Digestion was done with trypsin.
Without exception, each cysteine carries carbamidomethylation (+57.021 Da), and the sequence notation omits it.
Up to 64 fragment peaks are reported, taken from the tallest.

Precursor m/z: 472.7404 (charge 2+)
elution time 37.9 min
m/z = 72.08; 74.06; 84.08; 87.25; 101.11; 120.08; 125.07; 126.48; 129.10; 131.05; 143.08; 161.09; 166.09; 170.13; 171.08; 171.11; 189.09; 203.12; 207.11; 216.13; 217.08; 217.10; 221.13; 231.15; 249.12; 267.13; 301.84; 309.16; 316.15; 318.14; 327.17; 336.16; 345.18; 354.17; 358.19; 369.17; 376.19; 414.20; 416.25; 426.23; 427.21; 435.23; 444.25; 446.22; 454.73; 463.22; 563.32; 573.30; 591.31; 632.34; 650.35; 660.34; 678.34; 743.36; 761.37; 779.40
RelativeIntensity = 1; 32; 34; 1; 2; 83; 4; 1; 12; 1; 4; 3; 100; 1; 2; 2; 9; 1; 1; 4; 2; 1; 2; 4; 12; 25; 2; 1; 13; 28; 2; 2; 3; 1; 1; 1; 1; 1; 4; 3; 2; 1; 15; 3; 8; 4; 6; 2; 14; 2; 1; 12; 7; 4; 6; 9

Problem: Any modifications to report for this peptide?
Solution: No modification to report.

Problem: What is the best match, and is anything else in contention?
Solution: KSEVFSTF
P(correct): 99%

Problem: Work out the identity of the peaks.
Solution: 166.09 [y1 +F], 267.13 [y2 +T], 354.17 [y3 +S], 216.13 [b2 +KS], 345.18 [b3 +E], 444.25 [b4 +V], 591.31 [b5 +F], 678.34 [b6 +S], 779.40 [b7 +T], 249.12 [y2-H2O], 336.16 [y3-H2O], 327.17 [b3-H2O], 426.23 [b4-H2O], 427.21 [b4-NH3], 573.30 [b5-H2O], 660.34 [b6-H2O], 101.11 [a1], 416.25 [a4], 563.32 [a5], 650.35 [a6], 161.09 [internal ST-CO], 171.08 [internal ST-H2O], 189.09 [internal ST], 316.15 [internal SEV], 376.19 [internal EVF], 463.22 [internal SEVF], 72.08 [imm(V)], 74.06 [imm(T)], 84.08 [imm(K-NH3)], 120.08 [imm(F)]

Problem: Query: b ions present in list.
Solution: b2, b3, b4, b5, b6 and b7.

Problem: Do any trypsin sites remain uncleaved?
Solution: 1 skipped, after K1.

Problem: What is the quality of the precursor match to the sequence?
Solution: The calculated m/z is 472.7398, so the error is +1.2 ppm.

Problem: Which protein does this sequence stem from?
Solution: Heat shock protein 70 (SMACR_08900, A0A8S8ZGZ7), residues 423 to 430.